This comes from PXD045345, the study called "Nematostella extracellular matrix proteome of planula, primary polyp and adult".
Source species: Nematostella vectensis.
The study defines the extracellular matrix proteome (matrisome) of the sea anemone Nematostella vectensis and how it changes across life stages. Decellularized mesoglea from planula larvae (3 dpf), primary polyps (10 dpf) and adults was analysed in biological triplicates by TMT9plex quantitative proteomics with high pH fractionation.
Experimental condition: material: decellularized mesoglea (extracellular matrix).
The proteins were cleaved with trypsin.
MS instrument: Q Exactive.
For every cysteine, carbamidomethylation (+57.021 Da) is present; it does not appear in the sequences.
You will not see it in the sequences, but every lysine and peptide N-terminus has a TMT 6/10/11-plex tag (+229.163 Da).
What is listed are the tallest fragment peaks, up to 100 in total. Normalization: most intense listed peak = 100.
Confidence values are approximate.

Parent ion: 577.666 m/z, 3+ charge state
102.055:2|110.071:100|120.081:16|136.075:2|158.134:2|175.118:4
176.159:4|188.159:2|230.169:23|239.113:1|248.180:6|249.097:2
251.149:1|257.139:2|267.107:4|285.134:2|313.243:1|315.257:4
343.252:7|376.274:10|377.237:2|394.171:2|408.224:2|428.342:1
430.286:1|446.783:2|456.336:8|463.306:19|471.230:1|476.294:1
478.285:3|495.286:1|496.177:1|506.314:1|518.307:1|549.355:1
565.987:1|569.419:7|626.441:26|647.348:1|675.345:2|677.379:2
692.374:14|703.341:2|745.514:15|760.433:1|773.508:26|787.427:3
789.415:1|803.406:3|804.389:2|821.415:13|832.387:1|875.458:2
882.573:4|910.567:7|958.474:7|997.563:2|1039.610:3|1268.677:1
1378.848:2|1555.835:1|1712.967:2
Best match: LLLGFHENDSK (99%)
PTMs: only the fixed ones | Formula: C73[13C]8H129N17[15N]2O22 | Calculated monoisotopic mass: 1729.9769 Da | Cleavages seen: 9 of 10 | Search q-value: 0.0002 | Source protein: RNA helicase (NEMVEDRAFT_v1g95706, A7RWA7) | Species: Nematostella vectensis | Residues the ladder does not order: N8-D9
Peak identities: Imm-E at 102.055 | Imm-H at 110.071 | Imm-F at 120.081 | whole tag at 230.169 | int HE-CO at 239.113 | int HE-H2O at 249.097 | int FH-CO at 257.139 | int HE at 267.107 | int FH at 285.134 | a1 at 315.257 | b1 at 343.252 | y1 at 376.274 | a2 at 428.342 | b6-H2O^2 at 446.783 | b2 at 456.336 | y2 at 463.306 | y6-NH3^2 at 471.230 | int HEND at 496.177 | b3 at 569.419 | b4 at 626.441 | y4-NH3 at 675.345 | y4 at 692.374 | a5 at 745.514 | b5 at 773.508 | y5-H2O at 803.406 | y5-NH3 at 804.389 | y5 at 821.415 | a6 at 882.573 | b6 at 910.567 | y6 at 958.474 | b7 at 1039.610 | b9 at 1268.677